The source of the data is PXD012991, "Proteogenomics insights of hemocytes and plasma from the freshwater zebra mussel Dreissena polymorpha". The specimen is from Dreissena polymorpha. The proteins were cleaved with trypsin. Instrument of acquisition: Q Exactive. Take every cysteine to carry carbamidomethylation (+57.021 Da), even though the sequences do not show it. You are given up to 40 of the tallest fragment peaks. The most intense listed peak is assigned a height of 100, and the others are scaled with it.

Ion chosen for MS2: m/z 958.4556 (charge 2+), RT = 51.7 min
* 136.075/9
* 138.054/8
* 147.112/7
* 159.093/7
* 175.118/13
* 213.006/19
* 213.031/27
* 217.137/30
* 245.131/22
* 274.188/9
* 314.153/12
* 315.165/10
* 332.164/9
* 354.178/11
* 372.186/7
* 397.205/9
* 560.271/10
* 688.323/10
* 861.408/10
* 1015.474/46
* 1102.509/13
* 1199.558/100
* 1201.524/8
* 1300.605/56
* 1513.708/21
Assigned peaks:
| m/z | ion |
|---|---|
| 136.075 | Y immonium |
| 147.112 | y1 |
| 217.137 | a2 |
| 245.131 | b2 |
| 314.153 | b3-H2O |
| 315.165 | GGVT internal |
| 332.164 | b3 |
| 397.205 | y3 |
| 560.271 | y4 |
| 688.323 | y5 |
| 1015.474 | y8 |
| 1102.509 | y9 |
| 1199.558 | y10 |
| 1300.605 | y11 |
| 1513.708 | y14 |
Likeliest peptide: MLSAGGVTPSPTEQYSYK
Confidence: near certain
Not ruled out: none close
Theoretical neutral mass: 1914.9033 Da
Error: -3.5 ppm
Explained intensity: 75%
Cleavages seen: 11 of 17
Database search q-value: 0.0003
Source protein: Uncharacterized protein (DPMN_126191, A0A9D4GV94)
Position in protein: 149-166
Taxon: Dreissena polymorpha
Neutral mass: 1914.897 Da